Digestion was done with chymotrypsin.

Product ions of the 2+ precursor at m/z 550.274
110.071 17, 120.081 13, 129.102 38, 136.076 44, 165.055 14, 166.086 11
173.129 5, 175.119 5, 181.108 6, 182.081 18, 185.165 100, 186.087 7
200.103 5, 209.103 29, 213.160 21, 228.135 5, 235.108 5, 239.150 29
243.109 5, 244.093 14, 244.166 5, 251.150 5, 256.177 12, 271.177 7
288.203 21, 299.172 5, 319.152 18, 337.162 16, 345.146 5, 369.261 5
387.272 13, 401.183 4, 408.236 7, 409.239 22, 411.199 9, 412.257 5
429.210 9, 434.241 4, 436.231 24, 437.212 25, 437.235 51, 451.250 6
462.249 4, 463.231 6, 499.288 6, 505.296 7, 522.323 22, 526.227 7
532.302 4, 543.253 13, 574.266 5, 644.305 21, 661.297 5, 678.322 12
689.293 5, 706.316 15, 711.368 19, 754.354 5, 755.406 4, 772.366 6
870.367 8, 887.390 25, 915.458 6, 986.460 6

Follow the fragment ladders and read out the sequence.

Given a precursor m/z of 550.274 and a charge of 2+, the neutral mass equals 1098.533 Da.

Beginning at water plus a proton (19.018), read the y ions from the C-terminus:
y1 182.081: +163.063 = Y
y2 345.146: +163.065 = Y
y? 644.305: +299.159 = a gap that could be L/I + W
y? 772.366: +128.061 = Q
y? 887.390: +115.024 = D
y? 986.460: +99.070 = V
Final y -> MH+: 113.08 = L/I

b ions: N-terminus first, starting mass one proton (1.007):
b2 213.160: +212.153 = a gap that could be L/I + V
b? 755.406: +542.246 = a stretch of undetermined residues
Step from the final b ion to the whole peptide (MH+ - H2O): 326.12 = perhaps Y + Y

Partial sequence: LVDQ<gap 299.159>YY. I and L are not distinguished.

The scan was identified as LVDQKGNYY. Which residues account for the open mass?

KGN weighs 299.159, for the gap of 299.159.
Total: 1098.535 Da calculated, 1098.533 Da from the precursor.

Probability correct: 99%
What each peak is:
- 136.076: immonium Y
- 182.081: y1
- 185.165: a2
- 213.160: b2
- 345.146: y2
- 429.210: int. DQKG
- 463.231: int. KGNY
- 644.305: y5
- 755.406: b7
- 772.366: y6
- 870.367: y7-NH3
- 887.390: y7
- 986.460: y8